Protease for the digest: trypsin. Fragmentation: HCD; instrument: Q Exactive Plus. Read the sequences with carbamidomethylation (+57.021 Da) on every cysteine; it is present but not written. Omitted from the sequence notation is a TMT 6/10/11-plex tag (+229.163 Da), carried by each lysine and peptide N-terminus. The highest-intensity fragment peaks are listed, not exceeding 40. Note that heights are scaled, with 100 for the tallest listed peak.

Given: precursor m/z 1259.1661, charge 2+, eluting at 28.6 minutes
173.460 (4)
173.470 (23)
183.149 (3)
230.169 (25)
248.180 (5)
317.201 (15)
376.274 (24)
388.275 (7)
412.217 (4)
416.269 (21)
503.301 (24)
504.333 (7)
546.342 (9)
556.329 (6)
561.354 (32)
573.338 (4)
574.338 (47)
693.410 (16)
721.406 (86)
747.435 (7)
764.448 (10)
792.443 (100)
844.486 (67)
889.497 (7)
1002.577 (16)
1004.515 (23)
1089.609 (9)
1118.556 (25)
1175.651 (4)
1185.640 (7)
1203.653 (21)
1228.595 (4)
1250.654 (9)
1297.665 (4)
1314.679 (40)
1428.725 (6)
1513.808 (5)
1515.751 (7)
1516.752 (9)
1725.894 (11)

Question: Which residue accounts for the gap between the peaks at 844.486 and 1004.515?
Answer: A gap of 160.029 fits cysteine (C) with carbamidomethylation, residue mass 160.031.

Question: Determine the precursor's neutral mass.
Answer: 2516.318 Da [(m/z − 1.00728) × 2].

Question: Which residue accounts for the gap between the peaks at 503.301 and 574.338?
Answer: The gap is 71.037, which matches alanine (A), residue mass 71.037.

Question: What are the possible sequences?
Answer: SVSAFAPISNPVNCPWGQK
Certainty: 0.99

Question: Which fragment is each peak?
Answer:
- y1, 376.274
- y2, 504.333
- y3, 561.354
- y4, 747.435
- y5, 844.486
- y6, 1004.515
- y7, 1118.556
- y9, 1314.679
- y10, 1428.725
- y11, 1515.751
- y13, 1725.894
- b1, 317.201
- b2, 416.269
- b3, 503.301
- b4, 574.338
- b5, 721.406
- b6, 792.443
- b7, 889.497
- b8, 1002.577
- b9, 1089.609
- b10, 1203.653
- b13, 1513.808
- b4-18, 556.329
- b10-18, 1185.640
- a2, 388.275
- a4, 546.342
- a5, 693.410
- a6, 764.448
- a10, 1175.651
- p-17(2+), 1250.654
- internal-PISN, 412.217
- cleaved tag, 230.169
- y11 M+1, 1516.752

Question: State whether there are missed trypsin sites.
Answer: Zero missed sites.

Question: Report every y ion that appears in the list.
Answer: y1, y2, y3, y4, y5, y6, y7, y9, y10, y11 and y13.

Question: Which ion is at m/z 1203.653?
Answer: The peak at m/z 1203.653 comes from b10, that is, the first 10 residues (SVSAFAPISN), charge 1+.

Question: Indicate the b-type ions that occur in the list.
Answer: b1, b2, b3, b4, b5, b6, b7, b8, b9, b10 and b13.